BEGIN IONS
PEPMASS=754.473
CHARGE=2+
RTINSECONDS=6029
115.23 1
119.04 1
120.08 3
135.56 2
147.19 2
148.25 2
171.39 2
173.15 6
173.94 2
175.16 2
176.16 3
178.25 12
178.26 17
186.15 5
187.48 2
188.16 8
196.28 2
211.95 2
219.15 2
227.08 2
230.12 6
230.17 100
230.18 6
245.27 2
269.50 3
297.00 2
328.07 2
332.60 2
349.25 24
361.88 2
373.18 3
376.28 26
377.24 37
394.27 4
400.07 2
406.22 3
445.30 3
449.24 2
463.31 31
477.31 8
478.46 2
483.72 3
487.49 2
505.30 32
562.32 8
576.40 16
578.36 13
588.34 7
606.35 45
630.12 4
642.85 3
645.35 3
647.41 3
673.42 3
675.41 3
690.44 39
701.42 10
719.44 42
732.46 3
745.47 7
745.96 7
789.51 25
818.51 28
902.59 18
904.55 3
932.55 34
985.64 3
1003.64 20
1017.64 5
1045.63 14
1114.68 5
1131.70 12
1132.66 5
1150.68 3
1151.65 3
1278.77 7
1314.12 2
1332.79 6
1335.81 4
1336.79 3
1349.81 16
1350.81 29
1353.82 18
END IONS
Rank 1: [+229.1629]-FQTLVNLSK[+229.1629] (prob. 99%)
Modifications: a TMT 6/10/11-plex tag on the N-terminus and a TMT 6/10/11-plex tag on K9; Elemental formula: C64[13C]8H120N14[15N]2O18; Backbone bonds with an ion: 8 of 8; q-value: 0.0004; Protein's organism: Desulfitobacterium hafniense; Order not fixed by the main ion series: none
Matched peaks:
120.08	Imm-F
230.12	QT internal
230.17	intact tag
349.25	a1
376.28	y1
377.24	b1
445.30	y2-H2O
463.31	y2
477.31	a2
505.30	b2
576.40	y3
578.36	a3
588.34	b3-H2O
606.35	b3
673.42	y4-NH3
690.44	y4
701.42	b4-H2O
719.44	b4
745.47	prec-H2O^2
745.96	prec-NH3^2
789.51	y5
818.51	b5
902.59	y6
904.55	a6
932.55	b6
985.64	y7-H2O
1003.64	y7
1017.64	a7
1045.63	b7
1114.68	y8-NH3
1131.70	y8
1132.66	b8

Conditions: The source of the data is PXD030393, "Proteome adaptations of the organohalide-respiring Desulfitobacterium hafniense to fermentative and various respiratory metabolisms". This one is from Desulfitobacterium hafniense DCB-2. Sample details: strain: DCB-2; material: cells; extract: OFF-Gel peptide fraction; fraction: 12. Digested with trypsin. The instrument was Orbitrap Fusion Lumos, and the fragmentation method was HCD.